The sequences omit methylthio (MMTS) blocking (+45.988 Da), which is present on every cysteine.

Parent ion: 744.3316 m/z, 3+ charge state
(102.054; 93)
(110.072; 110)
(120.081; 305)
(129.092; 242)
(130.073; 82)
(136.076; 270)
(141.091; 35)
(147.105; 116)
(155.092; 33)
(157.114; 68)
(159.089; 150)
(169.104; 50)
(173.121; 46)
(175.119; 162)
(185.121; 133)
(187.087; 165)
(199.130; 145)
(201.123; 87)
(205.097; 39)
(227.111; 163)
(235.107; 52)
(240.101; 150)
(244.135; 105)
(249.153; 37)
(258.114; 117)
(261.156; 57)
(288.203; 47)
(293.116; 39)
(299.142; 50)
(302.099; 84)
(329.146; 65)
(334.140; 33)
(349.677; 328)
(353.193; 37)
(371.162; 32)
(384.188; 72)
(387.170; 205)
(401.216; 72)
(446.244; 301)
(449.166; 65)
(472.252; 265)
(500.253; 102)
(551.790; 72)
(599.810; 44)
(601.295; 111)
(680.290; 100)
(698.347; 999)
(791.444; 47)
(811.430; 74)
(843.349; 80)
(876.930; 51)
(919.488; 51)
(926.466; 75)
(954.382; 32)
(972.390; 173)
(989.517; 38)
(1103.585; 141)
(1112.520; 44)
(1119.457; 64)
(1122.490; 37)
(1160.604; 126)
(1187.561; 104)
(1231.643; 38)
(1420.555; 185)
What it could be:
  KDDGTYYEFGEDIPEAPER	99%
Chemical formula: C98H139N23O37; Error: +1.2 ppm; Bonds covered: 11 of 18; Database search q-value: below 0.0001
Peaks accounted for: 102.054 immonium E, 120.081 immonium F, 136.076 immonium Y, 175.119 y1, 205.097 FG internal, 293.116 YE internal, 302.099 GED internal, 334.140 EFG internal, 349.677 y6^2, 384.188 y3-NH3, 401.216 y3, 449.166 FGED internal, 472.252 y4, 601.295 y5, 680.290 b6, 698.347 y6, 811.430 y7, 843.349 b7, 926.466 y8, 954.382 b8-H2O, 972.390 b8, 1112.520 y10, 1119.457 b9, 1420.555 b12

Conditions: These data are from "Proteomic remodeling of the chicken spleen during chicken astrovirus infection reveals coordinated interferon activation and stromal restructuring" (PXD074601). The sample comes from Gallus gallus. Conditions of this sample: strain: specific-pathogen-free White Leghorn; material: spleen; time: 4 days post-infection. The proteins underwent trypsin digestion. For these measurements the instrument was Q Exactive.